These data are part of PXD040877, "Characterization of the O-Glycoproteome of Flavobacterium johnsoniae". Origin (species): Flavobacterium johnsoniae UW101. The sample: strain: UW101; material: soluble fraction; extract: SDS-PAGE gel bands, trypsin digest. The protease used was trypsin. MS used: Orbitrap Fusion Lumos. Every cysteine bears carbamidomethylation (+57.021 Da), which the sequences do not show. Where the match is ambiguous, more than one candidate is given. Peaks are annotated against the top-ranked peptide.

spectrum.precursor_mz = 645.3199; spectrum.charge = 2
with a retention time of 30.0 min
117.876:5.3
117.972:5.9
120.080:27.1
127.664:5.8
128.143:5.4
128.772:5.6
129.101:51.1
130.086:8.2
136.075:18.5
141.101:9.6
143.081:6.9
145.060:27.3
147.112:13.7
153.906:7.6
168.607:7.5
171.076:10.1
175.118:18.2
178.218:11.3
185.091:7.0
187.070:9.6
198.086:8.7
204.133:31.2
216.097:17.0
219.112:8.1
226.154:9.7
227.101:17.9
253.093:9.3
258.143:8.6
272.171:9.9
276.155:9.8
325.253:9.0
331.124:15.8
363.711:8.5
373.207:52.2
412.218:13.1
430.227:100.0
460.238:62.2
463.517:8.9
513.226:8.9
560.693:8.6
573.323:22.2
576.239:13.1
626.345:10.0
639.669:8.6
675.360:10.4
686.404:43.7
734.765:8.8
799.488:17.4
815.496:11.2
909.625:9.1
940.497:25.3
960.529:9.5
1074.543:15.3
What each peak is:
  147.112 y1
  276.155 y2
  373.207 y3
  460.238 y4
  573.323 y5
  686.404 y6
  799.488 y7
  1074.543 y9
  145.060 b2
  216.097 b3
  331.124 b4
  129.101 y1-H2O
  130.086 y1-NH3
  258.143 y2-H2O
  198.086 b3-H2O
Likeliest peptide: SGADCIIISPEK
Posterior probability: 99%
Mods: only the fixed ones
Precursor mass error: -6.2 ppm
Matched intensity: 42%
Bond coverage: 10 of 11
Protein: DEAD/DEAH box helicase domain protein (Fjoh_5046, A5F9R9)
Residues: 35-46
Organism: Flavobacterium johnsoniae
Residues whose order the peaks leave open: S1-G2